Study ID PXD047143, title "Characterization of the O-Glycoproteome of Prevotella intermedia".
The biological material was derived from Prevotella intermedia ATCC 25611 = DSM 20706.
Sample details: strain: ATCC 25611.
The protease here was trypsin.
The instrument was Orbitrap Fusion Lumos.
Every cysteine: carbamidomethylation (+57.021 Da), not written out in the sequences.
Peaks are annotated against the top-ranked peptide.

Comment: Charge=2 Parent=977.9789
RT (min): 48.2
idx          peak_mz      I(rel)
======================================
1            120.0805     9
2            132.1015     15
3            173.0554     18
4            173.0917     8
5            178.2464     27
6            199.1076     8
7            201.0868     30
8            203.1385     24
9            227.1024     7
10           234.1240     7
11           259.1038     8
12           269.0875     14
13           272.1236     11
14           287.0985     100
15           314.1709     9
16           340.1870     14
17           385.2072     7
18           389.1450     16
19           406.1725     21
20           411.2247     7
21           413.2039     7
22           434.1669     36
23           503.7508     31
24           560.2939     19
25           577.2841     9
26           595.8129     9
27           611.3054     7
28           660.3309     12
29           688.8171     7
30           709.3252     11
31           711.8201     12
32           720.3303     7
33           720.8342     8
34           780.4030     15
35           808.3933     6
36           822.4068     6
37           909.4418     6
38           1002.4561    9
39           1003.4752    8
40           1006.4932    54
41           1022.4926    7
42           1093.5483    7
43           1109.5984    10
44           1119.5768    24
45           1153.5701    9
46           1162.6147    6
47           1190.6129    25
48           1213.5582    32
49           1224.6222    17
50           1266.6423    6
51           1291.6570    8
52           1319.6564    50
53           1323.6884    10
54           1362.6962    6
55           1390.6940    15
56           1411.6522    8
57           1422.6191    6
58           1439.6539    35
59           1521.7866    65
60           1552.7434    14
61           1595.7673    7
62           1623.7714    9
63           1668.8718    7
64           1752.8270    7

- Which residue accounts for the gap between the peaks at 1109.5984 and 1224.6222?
  Gap 115.0238: aspartate (D), residue mass 115.0269.

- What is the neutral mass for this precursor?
  1953.943 Da, calculated as (m/z − 1.00728) × 2.

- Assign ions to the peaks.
    120.0805 immonium F
  132.1015 y1
  173.0554 b2
  173.0917 internal-AE-28
  199.1076 internal-PT
  201.0868 internal-AE
  203.1385 y2
  227.1024 internal-PE
  259.1038 a3
  269.0875 b3-18
  272.1236 internal-AEA
  287.0985 b3
  314.1709 y3-18
  340.1870 internal-PEI
  385.2072 y4-18
  406.1725 a4
  411.2247 internal-PEIA
  413.2039 internal-PTVD
  434.1669 b4
  611.3054 internal-PEIAEA
  711.8201 b13-17(2+)
  720.3303 b13(2+)
  720.8342 b13(2+) isotope
  1002.4561 b9
  1109.5984 y10
  1213.5582 b11
  1224.6222 y11
  1323.6884 y12
  1411.6522 a13
  1422.6191 b13-17
  1439.6539 b13
  1521.7866 y14
  1552.7434 b14
  1623.7714 b15
  1668.8718 y15
  1752.8270 b16

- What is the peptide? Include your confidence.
  DGNFPTVDRPNPEIAEAL (prob. 0.99)

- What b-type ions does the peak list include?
  b2, b3, b4, b9, b11, b13, b14, b15 and b16.

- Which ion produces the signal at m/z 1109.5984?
  That's y10 at m/z 1109.5984, in other words the last 10 residues (RPNPEIAEAL), charge 1+.

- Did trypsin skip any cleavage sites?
  It has none.

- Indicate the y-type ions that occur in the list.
  y1, y2, y10, y11, y12, y14 and y15.